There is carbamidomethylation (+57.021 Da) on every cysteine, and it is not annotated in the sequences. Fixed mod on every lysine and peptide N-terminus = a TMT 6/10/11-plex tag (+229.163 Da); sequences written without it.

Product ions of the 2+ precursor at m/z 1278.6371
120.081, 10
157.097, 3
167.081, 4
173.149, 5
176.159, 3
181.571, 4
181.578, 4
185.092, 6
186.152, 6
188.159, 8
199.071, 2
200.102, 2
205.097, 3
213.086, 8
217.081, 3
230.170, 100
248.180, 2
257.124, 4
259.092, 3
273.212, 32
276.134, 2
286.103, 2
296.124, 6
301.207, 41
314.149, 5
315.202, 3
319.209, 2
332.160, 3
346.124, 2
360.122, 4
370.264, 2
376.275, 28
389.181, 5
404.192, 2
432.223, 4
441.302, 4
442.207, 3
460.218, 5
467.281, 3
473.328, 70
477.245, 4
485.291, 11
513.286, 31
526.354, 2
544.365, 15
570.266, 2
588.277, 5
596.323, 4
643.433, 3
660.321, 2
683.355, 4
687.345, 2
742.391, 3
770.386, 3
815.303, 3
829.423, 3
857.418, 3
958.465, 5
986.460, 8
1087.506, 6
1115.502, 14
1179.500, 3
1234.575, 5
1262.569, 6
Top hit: APDM[Oxidation]SSSEEFPSFGAQVAPK, 0.90
Molecular formula: C107[13C]8H176N24[15N]2O37S
Error: -0.9 ppm
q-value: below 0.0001
Source protein: Vigilin (Hdlbp, Q8VDJ3)
Protein positions: 1241-1260
Taxon: Mus musculus
Observed mass: 2555.260 Da
Order not shown by the fragments: P2-D3, S5-E9, F10-Q16
Interpreted peaks:
- 120.081: F immonium
- 157.097: int(PS-CO)
- 167.081: int(PS-H2O)
- 185.092: int(PS)
- 199.071: int(SE-H2O)
- 200.102: int(AQ)
- 205.097: int(FG)
- 213.086: int(PD)
- 217.081: int(SE)
- 230.170: cleaved tag
- 257.124: int(GAQ)
- 259.092: int(EE)
- 273.212: a1
- 276.134: int(FGA)
- 301.207: b1
- 314.149: int(FPS-H2O)
- 332.160: int(FPS)
- 346.124: int(SEE)
- 360.122: int(PDM[Oxidation])
- 370.264: a2
- 376.275: y1
- 389.181: int(PSFG)
- 404.192: int(FGAQ)
- 460.218: int(PSFGA)
- 473.328: y2
- 485.291: a3
- 513.286: b3
- 526.354: y3-H2O
- 544.365: y3
- 588.277: int(PSFGAQ)
- 596.323: b4-CH4SO
- 643.433: y4
- 660.321: b4
- 683.355: b5-CH4SO
- 770.386: b6-CH4SO
- 857.418: b7-CH4SO
- 986.460: b8-CH4SO
- 1115.502: b9-CH4SO
- 1179.500: b9
- 1262.569: b10-CH4SO

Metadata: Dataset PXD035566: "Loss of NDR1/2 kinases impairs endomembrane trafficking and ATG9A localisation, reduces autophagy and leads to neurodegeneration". Material from Mus musculus was analysed. The digesting enzyme was trypsin. Which instrument and fragmentation? Orbitrap Eclipse and HCD.